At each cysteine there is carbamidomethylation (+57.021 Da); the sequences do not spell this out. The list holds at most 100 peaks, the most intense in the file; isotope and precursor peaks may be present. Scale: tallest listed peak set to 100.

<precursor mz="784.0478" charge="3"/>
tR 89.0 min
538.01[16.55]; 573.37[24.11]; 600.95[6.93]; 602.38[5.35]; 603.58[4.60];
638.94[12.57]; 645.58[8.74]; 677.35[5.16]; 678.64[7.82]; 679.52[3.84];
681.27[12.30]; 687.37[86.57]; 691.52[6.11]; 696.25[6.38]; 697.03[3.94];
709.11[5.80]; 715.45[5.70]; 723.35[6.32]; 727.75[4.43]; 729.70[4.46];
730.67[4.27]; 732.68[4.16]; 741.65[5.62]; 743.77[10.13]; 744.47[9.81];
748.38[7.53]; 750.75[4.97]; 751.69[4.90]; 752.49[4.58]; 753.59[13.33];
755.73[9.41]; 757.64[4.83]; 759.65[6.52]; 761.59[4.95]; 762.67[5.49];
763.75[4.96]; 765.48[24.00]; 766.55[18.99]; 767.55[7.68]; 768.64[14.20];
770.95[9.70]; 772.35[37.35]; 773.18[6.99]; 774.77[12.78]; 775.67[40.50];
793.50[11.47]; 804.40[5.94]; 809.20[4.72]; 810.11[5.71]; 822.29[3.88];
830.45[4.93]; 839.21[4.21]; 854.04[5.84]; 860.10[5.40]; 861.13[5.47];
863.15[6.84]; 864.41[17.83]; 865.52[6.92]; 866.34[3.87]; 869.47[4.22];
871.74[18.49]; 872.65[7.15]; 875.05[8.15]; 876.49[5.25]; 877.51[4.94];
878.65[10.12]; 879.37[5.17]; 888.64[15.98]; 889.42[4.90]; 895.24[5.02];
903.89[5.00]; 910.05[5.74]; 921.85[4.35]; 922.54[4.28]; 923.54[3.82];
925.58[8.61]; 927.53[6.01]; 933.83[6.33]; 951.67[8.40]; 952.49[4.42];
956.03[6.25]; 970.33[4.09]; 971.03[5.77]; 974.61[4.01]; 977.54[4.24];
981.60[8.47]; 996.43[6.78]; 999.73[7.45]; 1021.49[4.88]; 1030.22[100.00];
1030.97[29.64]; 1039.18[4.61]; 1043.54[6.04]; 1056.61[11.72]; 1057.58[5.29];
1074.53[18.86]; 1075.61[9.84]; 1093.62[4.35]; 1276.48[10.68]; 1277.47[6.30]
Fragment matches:
mz,ion
538.01,y10++
573.37,b9++
602.38,y6+
638.94,b10++
687.37,b11++
743.77,b12++
765.48,y7+
793.50,b13++
864.41,y8+
865.52,y8+ isotope
875.05,b14++
925.58,b15++
977.54,y9+
1030.22,y18-H2O++
1074.53,y10+
1075.61,y10+ isotope
1276.48,b10+
1277.47,b10+ isotope
Peptide matches: {"CLVEHTEEM[+15.9949]MPIVYTPTVGK": "85%", "CLVEHTEEMM[+15.9949]PIVYTPTVGK": "5%"}
Chemical formula: C102H164N24O33S3
Mass error: +6.8 ppm
Bond coverage: 7 of 19
Measured neutral mass: 2349.122 Da
Stretches of unproven order: C1-M9, P16-K20

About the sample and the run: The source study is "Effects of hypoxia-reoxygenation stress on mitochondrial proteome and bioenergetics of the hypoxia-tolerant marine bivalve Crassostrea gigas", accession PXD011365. Species: Magallana gigas. The sample: material: gill mitochondria; extract: phosphoprotein-enriched mitochondrial proteins. Proteolytic enzyme: trypsin. Fragmentation was done with CID. The fragment scans are low resolution (about ±0.5 m/z).